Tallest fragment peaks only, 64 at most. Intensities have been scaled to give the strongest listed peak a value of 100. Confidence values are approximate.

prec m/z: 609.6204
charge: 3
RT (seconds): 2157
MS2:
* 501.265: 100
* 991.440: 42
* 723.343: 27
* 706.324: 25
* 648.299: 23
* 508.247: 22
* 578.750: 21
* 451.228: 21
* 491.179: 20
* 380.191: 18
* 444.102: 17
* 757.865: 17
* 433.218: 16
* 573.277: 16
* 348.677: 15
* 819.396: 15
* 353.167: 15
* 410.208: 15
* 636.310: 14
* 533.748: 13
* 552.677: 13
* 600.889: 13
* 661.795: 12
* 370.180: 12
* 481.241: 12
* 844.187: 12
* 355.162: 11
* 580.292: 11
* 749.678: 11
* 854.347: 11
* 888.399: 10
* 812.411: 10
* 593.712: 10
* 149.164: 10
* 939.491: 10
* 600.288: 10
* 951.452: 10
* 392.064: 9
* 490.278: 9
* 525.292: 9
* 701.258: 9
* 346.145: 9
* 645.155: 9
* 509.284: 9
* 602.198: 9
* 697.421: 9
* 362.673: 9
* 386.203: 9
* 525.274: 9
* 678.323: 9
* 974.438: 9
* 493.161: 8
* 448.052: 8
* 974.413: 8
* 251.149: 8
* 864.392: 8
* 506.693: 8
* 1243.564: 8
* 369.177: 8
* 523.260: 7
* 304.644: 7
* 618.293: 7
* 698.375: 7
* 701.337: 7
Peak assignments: 501.27: y4, 648.30: y5 +M[Oxidation], 991.44: y8 +DDL, 251.15: b2 +HL, 380.19: b3 +E, 451.23: b4 +A, 508.25: b5 +G, 636.31: b6 +Q, 723.34: b7 +S, 951.45: b9 +ID, 533.75: b10 2+ +D, 386.20: y3-H2O, 812.41: y7-CH4SO, 974.41: y8-NH3, 433.22: b4-H2O, 618.29: b6-H2O, 706.32: b7-NH3, 353.17: b7-H2O 2+, 819.40: b8-NH3, 410.21: b8-NH3 2+, 355.16: PEQ internal, 491.18: DDLM[Oxidation] internal
Top hit: HLEAGQSIDDLM[Oxidation]PEQK (almost certain)
PTMs: oxidation on M12
Formula: C76H123N21O29S
Calculated mass: 1825.8516 Da
Precursor mass error: -6.7 ppm
Intensity explained: 51%
Bonds covered: 11 of 15
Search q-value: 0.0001
Precursor neutral mass: 1825.839 Da
Residues whose order the peaks leave open: H1-L2, P13-K16

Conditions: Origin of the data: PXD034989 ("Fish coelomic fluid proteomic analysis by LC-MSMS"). Protease: trypsin. The instrument in this experiment was timsTOF Pro.